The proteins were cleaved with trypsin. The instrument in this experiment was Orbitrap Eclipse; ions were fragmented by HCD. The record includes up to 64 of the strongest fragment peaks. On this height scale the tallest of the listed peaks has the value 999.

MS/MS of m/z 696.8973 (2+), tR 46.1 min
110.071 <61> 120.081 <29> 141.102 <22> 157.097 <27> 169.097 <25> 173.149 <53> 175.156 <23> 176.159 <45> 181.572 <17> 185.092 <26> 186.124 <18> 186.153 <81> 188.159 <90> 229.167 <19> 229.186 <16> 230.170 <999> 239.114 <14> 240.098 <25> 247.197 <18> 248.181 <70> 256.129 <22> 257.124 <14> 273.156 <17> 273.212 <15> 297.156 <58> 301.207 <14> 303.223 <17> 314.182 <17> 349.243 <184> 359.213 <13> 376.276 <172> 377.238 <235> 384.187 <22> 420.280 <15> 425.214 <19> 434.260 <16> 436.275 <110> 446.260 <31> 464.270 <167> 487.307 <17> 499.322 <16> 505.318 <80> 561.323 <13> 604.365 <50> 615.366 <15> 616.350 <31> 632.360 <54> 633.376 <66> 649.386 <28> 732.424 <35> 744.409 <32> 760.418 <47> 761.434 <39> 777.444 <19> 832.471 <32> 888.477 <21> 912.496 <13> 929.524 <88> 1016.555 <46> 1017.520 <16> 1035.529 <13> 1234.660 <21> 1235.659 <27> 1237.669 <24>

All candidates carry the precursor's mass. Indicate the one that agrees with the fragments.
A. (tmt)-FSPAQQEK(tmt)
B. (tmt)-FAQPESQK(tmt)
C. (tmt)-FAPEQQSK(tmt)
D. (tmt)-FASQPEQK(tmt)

Option A. Per candidate, the matched b and y ions number 14 for A, 4 for B, 4 for C and 6 for D.

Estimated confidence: secure
Fragment annotation:
cleaved tag 230.170
b1 377.238
a1 349.243
y1 376.276
b2 464.270
a2 436.275
y6 929.524
y2 505.318
y3 633.376
internal-PAQ 297.156
b4 632.360
a4 604.365
b5 760.418
y7 1016.555
y4 761.434
a5 732.424
y5 832.471
y4-NH3 744.409
b2-H2O 446.260
y3-NH3 616.350
imm. F 120.081
internal-SP-CO 157.097
internal-SP 185.092
internal-PA 169.097
internal-SPAQ 384.187
internal-PA-CO 141.102
internal-SPA 256.129
b6 888.477
internal-PAQQ 425.214
y2-H2O 487.307
b7 1017.520
y3-H2O 615.366
internal-QQ 257.124
b3 561.323
y6-NH3 912.496